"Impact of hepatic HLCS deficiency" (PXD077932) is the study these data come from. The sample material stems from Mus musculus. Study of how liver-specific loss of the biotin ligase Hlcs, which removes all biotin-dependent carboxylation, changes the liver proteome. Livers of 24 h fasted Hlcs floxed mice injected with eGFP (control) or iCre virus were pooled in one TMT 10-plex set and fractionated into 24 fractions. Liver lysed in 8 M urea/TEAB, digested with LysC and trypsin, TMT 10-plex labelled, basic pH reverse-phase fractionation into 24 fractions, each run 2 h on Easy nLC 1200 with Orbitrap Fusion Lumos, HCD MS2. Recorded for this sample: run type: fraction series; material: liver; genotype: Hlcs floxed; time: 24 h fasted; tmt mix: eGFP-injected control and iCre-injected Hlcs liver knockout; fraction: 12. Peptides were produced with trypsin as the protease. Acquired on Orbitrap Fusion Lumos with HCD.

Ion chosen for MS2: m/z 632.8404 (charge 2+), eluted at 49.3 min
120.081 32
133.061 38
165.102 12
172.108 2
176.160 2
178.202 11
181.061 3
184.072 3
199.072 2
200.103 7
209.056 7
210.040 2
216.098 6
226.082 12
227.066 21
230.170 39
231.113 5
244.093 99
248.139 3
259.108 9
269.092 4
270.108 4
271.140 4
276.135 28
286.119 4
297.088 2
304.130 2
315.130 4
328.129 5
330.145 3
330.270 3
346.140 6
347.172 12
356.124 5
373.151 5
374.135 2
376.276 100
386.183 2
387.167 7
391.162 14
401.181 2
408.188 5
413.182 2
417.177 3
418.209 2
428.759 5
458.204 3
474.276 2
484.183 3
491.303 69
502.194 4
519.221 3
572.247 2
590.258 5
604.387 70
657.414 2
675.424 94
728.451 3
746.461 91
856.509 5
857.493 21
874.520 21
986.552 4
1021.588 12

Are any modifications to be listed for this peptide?
Yes, it is modified: a TMT 6/10/11-plex tag on K9.

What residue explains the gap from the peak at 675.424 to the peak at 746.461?
Peak-to-peak difference 71.037; matches alanine (A), residue mass 71.037.

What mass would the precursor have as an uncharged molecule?
1263.666 Da; that is (m/z − 1.00728) times 2.

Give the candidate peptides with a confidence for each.
DQFQAALDK[TMT6plex]
Conf.: almost certain, 99%

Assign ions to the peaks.
mz,ion
120.081,immonium F
172.108,int(QA-CO)
200.103,int(QA)
216.098,a2
226.082,b2-H2O
227.066,b2-NH3
230.170,whole tag
244.093,b2
248.139,int(QF-CO)
271.140,int(QAA)
276.135,int(QF)
347.172,int(FQA)
373.151,b3-H2O
374.135,b3-NH3
376.276,y1
391.162,b3
418.209,int(FQAA)
428.759,y6-H2O++
474.276,y2-NH3
491.303,y2
502.194,b4-NH3
519.221,b4
572.247,b5-H2O
590.258,b5
604.387,y3
657.414,y4-H2O
675.424,y4
728.451,y5-H2O
746.461,y5
856.509,y6-H2O
857.493,y6-NH3
874.520,y6
1021.588,y7

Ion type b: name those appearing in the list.
b2, b3, b4 and b5.